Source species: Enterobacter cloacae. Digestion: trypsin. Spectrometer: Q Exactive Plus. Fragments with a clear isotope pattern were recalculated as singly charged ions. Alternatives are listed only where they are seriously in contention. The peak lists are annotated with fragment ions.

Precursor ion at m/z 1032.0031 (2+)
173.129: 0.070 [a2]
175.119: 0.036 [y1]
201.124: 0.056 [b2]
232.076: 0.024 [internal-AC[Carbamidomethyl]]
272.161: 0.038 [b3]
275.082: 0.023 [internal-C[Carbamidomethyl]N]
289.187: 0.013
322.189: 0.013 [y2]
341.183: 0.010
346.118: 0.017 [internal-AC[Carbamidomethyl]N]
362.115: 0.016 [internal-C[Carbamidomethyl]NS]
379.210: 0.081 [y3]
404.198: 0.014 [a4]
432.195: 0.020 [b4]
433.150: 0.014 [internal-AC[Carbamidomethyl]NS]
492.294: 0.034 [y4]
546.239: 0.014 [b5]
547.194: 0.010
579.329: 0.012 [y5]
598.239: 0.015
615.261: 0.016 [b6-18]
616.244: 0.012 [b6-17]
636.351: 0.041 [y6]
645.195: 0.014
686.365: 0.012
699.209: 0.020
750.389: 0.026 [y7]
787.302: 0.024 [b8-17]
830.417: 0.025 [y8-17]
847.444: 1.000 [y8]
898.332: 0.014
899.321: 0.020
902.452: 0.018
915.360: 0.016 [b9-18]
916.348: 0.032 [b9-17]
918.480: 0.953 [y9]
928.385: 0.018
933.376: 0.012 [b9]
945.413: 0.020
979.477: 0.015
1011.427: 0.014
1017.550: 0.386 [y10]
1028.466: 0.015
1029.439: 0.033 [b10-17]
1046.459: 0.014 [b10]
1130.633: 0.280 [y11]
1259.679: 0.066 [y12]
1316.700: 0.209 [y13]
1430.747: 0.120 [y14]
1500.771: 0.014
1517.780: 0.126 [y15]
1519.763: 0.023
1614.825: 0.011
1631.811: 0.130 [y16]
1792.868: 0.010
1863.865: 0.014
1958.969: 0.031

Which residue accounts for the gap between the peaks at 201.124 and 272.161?
The peaks are 71.037 apart, matching alanine (A) with residue mass 71.037.

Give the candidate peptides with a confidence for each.
TVAC[Carbamidomethyl]NSNGELVAPNGSIGFR
Certainty: 99%

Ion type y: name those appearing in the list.
y1, y2, y3, y4, y5, y6, y7, y8, y9, y10, y11, y12, y13, y14, y15 and y16.